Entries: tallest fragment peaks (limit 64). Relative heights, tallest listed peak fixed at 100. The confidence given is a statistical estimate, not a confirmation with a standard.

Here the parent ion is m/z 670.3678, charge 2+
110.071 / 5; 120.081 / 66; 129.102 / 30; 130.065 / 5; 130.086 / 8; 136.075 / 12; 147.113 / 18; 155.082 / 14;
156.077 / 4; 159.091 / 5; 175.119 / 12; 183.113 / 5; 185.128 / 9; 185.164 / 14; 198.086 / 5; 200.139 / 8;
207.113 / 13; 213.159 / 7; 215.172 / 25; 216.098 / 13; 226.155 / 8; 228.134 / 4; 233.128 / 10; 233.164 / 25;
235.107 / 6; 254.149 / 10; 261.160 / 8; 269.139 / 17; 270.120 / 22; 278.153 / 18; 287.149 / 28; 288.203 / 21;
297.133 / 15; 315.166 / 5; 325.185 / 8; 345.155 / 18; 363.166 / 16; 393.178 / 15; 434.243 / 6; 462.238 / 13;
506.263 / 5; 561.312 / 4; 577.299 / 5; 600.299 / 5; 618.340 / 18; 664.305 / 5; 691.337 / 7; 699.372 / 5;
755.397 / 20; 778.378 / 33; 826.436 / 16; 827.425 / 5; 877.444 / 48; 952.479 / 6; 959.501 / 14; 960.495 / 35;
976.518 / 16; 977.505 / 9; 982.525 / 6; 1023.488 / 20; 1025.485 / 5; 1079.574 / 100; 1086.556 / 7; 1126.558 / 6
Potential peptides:
- IFPGVAHGWTVR	secure, 99%
Molecular formula: C64H94N18O14
Calculated mass: 1338.7197 Da
Explained intensity: 34%
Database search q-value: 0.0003
From protein: Dienelactone hydrolase domain-containing protein (LOC100844464, I1HJN3)
Location: 201-212
Taxon: Brachypodium distachyon
Neutral mass: 1338.721 Da
Stretches of unproven order: I1-F2, G4-V5, W9-V11
Peaks accounted for: y1 (175.119), y4 (561.312), y5 (618.340), y6 (755.397), y7 (826.436), y9 (982.525), y10 (1079.574), b2 (261.160), a2 (233.164), internal-GVA (228.134), internal-PGV (254.149), internal-PGVA (325.185), internal-GWT (345.155), immonium H (110.071), immonium F (120.081), immonium W (159.091)

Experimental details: Material from Brachypodium distachyon was analysed. Conditions of this sample: material: leaf; health: healthy; extract: co-immunoprecipitation eluate, in-gel trypsin digest. The proteins were cleaved with trypsin. The measurements were made on Q Exactive HF. These are deconvoluted peaks, so an ion of higher charge, the precursor included, can appear at its 1+ m/z.